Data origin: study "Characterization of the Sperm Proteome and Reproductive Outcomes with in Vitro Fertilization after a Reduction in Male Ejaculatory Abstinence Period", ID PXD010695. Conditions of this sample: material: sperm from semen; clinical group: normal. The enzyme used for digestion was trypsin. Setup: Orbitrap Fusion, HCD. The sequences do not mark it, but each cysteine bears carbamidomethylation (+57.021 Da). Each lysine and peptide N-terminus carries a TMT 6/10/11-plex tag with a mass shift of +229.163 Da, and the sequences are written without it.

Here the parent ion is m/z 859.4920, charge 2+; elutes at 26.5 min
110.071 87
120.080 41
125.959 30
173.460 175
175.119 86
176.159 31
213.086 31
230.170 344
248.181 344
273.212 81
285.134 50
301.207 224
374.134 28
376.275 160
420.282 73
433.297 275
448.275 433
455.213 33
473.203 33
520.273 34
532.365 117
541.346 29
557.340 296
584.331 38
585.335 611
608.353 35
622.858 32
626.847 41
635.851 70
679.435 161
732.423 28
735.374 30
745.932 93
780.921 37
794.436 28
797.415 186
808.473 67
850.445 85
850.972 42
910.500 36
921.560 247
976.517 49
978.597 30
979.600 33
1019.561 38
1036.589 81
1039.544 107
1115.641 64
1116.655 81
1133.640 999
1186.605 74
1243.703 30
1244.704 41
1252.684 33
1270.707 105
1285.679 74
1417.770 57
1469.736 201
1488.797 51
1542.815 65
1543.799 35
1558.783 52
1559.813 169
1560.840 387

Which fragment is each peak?
y1 at 376.275, y2 at 433.297, y3 at 532.365, y4 at 679.435, y5 at 808.473, y6 at 921.560, y7 at 1036.589, y8 at 1133.640, y9 at 1270.707, y9++ at 635.851, y10 at 1417.770, b1 at 301.207, b2 at 448.275, b3 at 585.335, b5 at 797.415, b6 at 910.500, b7 at 1039.544, b7++ at 520.273, b8 at 1186.605, b9 at 1285.679, y7-NH3 at 1019.561, y9-H2O at 1252.684, y9-H2O++ at 626.847, a1 at 273.212, a2 at 420.282, a3 at 557.340, precursor-NH3++ at 850.972, int(PD) at 213.086, int(FH) at 285.134, int(PDLE) at 455.213, imm. H at 110.071, imm. F at 120.080, whole tag at 230.170

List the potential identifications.
1) AFHPDLEFVGK | confident, 99%

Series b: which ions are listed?
b1, b2, b3, b5, b6, b7, b8 and b9.

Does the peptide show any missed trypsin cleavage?
It has none.

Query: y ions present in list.
y1, y2, y3, y4, y5, y6, y7, y8, y9 and y10.